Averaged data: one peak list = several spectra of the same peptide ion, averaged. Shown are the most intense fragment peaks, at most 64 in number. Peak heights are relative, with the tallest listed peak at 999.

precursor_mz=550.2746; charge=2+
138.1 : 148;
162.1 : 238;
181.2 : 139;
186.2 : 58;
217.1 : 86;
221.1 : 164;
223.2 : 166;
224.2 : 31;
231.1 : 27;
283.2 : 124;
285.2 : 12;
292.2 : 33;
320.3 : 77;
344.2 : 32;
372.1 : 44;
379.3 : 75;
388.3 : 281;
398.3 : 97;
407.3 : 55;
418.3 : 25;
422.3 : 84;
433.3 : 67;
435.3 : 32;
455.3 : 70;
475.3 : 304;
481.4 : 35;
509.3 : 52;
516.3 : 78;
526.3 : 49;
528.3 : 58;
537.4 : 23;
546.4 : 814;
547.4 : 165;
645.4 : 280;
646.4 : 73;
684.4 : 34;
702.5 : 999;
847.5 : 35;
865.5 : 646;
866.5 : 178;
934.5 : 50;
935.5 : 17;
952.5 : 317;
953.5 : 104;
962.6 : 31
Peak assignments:
  388.3 y4
  475.3 y5
  546.4 y6
  645.4 y7
  702.5 y8
  865.5 y9
  433.3 y9^2
  952.5 y10
  398.3 b3
  455.3 b4
  953.5 b10
  186.2 y2-18
  283.2 y3-18
  528.3 y6-18
  847.5 y9-18
  934.5 y10-18
  217.1 b2-18
  526.3 a5
  547.4 y6 13C
  646.4 y7 13C
  866.5 y9 13C
Putative IDs:
1. FSYGVASSPGK (confidence 99%)
Modifications: none; Elemental formula: C50H74N12O16; Monoisotopic mass: 1098.5346 Da; Matched intensity: 75%; Order taken from the database: S8-G10

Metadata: The sample originates from Zea mays. Fragmented using HCD. Fragment tolerance: 0.5 m/z.